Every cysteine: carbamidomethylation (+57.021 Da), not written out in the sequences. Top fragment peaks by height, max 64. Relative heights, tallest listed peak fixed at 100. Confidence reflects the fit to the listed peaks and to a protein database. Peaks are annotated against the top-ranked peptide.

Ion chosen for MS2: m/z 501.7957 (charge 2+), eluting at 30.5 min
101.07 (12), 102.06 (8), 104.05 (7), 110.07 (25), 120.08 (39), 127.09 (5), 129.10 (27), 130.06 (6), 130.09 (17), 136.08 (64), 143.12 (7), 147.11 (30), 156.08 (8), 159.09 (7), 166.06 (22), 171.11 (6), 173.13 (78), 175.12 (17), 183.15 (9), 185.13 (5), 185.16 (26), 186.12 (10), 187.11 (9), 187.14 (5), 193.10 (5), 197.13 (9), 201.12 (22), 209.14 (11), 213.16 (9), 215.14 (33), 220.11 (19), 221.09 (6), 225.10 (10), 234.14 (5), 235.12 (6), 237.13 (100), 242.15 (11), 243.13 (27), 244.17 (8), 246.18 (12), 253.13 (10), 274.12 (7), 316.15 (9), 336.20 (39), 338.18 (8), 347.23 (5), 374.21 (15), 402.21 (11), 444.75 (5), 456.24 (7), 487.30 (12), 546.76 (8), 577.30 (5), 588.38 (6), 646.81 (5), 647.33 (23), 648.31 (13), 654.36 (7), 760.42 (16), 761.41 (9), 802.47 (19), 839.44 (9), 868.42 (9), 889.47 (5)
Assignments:
mz,ion
173.13,a2
147.11,y1
129.10,y1-H2O
201.12,b2
802.47,y7
130.09,y1-NH3
101.07,immonium Q
839.44,b8-NH3
316.15,b3
456.24,int DVIQ
588.38,y5
234.14,y2
347.23,y3
What it could be:
1) SLDVIQISK (0.99)
PTMs: none | Elemental formula: C44H79N11O15 | Mass error: +1.1 ppm | Explained intensity: 25% | Measured neutral mass: 1001.577 Da | Termini: one end was not made by the enzyme

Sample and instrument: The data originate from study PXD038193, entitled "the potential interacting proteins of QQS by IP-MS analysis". Biological source: Arabidopsis thaliana. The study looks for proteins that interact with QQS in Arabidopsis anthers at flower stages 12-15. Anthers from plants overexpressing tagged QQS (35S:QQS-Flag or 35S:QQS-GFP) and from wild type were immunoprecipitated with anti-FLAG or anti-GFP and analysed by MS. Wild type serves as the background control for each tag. Conditions of this sample: material: anthers; time: flower stage 12-15; genotype: QQS overexpression (35S:QQS-Flag); extract: anti-FLAG immunoprecipitation. The digesting enzyme was trypsin. The mass spectrometer used was LTQ, with HCD as the fragmentation method.